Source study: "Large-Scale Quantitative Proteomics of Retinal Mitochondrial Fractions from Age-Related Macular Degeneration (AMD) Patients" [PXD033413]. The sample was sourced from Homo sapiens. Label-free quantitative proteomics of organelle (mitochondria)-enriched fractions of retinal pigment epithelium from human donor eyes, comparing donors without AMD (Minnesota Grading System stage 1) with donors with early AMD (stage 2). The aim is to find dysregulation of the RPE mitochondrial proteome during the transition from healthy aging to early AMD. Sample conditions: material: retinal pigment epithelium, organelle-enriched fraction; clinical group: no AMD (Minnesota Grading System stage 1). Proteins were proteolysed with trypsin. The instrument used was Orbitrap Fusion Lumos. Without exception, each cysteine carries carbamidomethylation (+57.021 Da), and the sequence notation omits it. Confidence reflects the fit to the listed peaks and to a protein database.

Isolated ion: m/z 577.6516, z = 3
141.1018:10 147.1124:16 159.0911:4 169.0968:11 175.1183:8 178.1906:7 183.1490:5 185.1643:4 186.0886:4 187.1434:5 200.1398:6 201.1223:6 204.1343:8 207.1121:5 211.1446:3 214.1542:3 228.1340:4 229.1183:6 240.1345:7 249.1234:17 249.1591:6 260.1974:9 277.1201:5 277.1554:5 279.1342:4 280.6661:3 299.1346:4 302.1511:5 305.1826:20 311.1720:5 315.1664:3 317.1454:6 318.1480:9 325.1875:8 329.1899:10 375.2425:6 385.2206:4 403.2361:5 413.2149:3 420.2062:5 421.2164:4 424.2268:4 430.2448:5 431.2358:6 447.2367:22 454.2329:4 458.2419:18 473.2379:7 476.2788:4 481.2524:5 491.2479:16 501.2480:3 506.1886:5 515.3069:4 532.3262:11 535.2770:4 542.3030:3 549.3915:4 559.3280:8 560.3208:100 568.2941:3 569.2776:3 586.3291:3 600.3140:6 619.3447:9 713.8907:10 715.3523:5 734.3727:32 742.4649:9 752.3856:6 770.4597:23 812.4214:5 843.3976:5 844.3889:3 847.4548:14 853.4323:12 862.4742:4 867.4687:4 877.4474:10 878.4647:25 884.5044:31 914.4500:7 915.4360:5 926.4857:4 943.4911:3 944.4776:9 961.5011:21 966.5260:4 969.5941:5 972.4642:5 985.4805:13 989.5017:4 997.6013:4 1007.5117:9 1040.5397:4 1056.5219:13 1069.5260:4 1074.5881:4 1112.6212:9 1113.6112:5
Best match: (+27.99)-RYVLPLNIDKADTGK 0.80
Measured neutral mass: 1729.933 Da
Explained peaks: [(147.1124, "y1"), (183.1490, "internal LP-CO"), (200.1398, "internal KA"), (201.1223, "internal ID-CO"), (204.1343, "y2"), (211.1446, "internal LP"), (228.1340, "internal LN"), (229.1183, "internal ID"), (280.6661, "b4++"), (305.1826, "y3"), (315.1664, "internal DKA"), (325.1875, "internal PLN"), (329.1899, "b5++"), (420.2062, "y4"), (424.2268, "y8++"), (447.2367, "b3"), (473.2379, "y5-H2O"), (481.2524, "y9++"), (491.2479, "y5"), (532.3262, "a4"), (542.3030, "b4-H2O"), (560.3208, "b4"), (586.3291, "y11++"), (619.3447, "y6"), (713.8907, "b12++"), (734.3727, "y7"), (742.4649, "a6"), (770.4597, "b6"), (847.4548, "y8"), (867.4687, "b7-NH3"), (884.5044, "b7"), (943.4911, "y9-H2O"), (944.4776, "y9-NH3"), (961.5011, "y9"), (969.5941, "a8"), (997.6013, "b8"), (1074.5881, "y10"), (1112.6212, "b9")]